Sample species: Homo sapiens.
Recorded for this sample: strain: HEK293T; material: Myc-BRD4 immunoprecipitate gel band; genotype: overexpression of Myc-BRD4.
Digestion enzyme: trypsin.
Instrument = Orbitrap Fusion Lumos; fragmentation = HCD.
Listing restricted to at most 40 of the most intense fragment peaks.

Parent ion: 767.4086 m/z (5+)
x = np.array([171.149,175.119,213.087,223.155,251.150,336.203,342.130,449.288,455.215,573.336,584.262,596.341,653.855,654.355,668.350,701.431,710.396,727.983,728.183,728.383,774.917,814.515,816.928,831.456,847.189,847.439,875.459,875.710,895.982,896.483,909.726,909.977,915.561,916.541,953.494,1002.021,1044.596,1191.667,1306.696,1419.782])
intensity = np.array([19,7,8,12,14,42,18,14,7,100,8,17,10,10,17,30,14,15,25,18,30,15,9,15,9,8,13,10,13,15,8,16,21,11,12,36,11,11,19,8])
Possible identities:
1. VVHIIQSREPS[Formyl]LKNSNPDEIEIDFETLKPSTLR, probability 25%
2. VVHIIQSREPSLKNS[Formyl]NPDEIEIDFETLKPSTLR, probability 25%
3. VVHIIQS[Formyl]REPSLKNSNPDEIEIDFETLKPSTLR, probability 25%
4. VVHIIQSREPSLK[Formyl]NSNPDEIEIDFETLKPSTLR, probability 5%
5. none of these, probability 20%
These differ only in where the modification sits.
Organism: Homo sapiens; Precursor neutral mass: 3832.007 Da
Assignments under the best match:
mz,ion
175.119,y(1) +R
573.336,y(5)
701.431,y(6) +K
814.515,y(7) +L
915.561,y(8) +T
1044.596,y(9) +E
1191.667,y(10) +F
596.341,y(10)++
1306.696,y(11) +D
653.855,y(11)++
1419.782,y(12) +I
710.396,y(12)++
774.917,y(13)++ +E
831.456,y(14)++ +I
895.982,y(15)++ +E
953.494,y(16)++ +D
1002.021,y(17)++ +P
668.350,y(17)+++
336.203,b(3) +VVH
449.288,b(4) +I
916.541,b(8)-NH3
171.149,a(2)
213.087,internal PS[Formyl]
223.155,internal HI-CO
251.150,internal HI
342.130,internal EPS[Formyl]
455.215,internal EPS[Formyl]L
654.355,y(11)++ iso1
896.483,y(15)++ iso1